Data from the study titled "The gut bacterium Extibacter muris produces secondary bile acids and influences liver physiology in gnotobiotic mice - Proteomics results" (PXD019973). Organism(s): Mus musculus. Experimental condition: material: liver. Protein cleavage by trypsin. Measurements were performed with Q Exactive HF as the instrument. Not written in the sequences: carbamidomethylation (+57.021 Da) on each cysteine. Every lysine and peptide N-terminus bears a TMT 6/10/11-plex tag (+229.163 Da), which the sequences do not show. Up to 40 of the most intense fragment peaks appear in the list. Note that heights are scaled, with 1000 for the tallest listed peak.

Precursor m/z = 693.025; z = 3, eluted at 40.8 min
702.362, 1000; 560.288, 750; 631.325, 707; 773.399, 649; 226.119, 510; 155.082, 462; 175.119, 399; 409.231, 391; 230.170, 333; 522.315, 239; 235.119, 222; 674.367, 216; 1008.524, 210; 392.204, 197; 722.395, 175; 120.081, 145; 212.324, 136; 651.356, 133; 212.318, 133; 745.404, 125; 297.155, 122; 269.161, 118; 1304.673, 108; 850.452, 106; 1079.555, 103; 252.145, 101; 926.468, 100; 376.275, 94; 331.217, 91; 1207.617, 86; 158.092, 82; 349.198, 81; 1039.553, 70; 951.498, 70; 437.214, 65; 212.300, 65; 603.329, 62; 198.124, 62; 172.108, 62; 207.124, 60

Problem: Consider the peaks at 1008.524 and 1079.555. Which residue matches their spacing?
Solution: That is a gap of 71.031, so it matches alanine (A) (residue mass 71.037).

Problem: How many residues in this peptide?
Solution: The peptide is 20 residues long.

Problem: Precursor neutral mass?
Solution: (m/z − 1.00728) × 3 = 2076.053 Da.

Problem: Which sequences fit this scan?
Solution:
1) TGGDAAAPGAAGTQAELPHR | firm, 99%

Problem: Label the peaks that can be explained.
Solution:
- int. PG, 155.082
- y1-NH3, 158.092
- y1, 175.119
- int. PH-CO, 207.124
- int. APG, 226.119
- intact tag, 230.170
- int. PH, 235.119
- int. AAPG, 297.155
- b1, 331.217
- y3-NH3, 392.204
- y3, 409.231
- y4, 522.315
- b4, 560.288
- a5, 603.329
- b5, 631.325
- y5, 651.356
- a6, 674.367
- b6, 702.362
- y6, 722.395
- a7, 745.404
- b7, 773.399
- y7, 850.452
- y8, 951.498
- y9, 1008.524
- y10, 1079.555
- y12, 1207.617
- y13, 1304.673

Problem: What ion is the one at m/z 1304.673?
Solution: At m/z 1304.673: y13, corresponding to the last 13 residues (PGAAGTQAELPHR), charge 1+.